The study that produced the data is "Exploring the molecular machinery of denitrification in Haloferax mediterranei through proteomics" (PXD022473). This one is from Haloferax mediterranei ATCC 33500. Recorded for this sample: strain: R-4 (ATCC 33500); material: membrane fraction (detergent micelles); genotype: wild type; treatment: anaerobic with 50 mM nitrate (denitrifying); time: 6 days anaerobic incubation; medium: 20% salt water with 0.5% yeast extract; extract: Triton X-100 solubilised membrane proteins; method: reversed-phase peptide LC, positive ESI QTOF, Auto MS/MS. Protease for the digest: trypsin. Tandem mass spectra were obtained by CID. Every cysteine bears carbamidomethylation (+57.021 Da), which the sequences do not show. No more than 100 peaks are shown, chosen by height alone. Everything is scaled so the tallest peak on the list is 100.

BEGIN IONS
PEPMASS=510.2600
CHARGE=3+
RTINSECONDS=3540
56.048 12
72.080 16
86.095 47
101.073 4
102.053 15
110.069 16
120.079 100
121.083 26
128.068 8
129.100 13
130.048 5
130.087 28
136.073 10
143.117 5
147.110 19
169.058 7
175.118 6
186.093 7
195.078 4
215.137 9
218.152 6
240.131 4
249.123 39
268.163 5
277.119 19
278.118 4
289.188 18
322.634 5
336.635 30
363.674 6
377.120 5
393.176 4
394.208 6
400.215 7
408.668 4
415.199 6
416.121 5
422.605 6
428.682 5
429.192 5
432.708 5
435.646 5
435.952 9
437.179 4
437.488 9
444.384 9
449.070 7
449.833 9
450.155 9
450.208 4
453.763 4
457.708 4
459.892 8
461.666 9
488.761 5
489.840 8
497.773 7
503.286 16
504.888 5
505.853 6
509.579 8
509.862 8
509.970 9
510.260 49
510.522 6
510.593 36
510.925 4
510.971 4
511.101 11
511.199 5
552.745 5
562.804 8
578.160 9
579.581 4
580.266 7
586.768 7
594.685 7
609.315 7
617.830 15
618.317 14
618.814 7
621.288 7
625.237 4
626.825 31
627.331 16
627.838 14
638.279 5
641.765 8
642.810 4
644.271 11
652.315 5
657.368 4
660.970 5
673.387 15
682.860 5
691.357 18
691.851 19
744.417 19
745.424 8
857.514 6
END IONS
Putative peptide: FEEEHLAGLVDAAK
Assignment confidence: firm
Error: +0.8 ppm; Species: Haloferax mediterranei; Observed mass: 1527.758 Da; Order taken from the database: E3-H5, G8-L9, V10-D11, A13-K14
Matched peaks: 120.079 [F immonium]; 510.260 [precursor³⁺]; 86.095 [L/I immonium]; 249.123 [a2]; 510.593 [precursor³⁺+i]; 626.825 [y12²⁺]; 336.635 [b5²⁺]; 130.087 [y1-NH3]; 121.083 [F immonium+i]; 744.417 [y8]; 277.119 [b2]; 289.188 [y3]; 691.357 [y13²⁺]; 627.331 [y12²⁺+i]; 503.286 [y5]; 72.080 [V immonium]; 110.069 [H immonium]; 617.830 [y12-H2O²⁺]; 673.387 [y7]; 627.838 [y12²⁺+2i]; 618.317 [y12-NH3²⁺]; 745.424 [y8+i]; 618.814 [y12-NH3²⁺+i]; 218.152 [y2]; 857.514 [y9]; 510.925 [precursor³⁺+2i]; 393.176 [b6²⁺]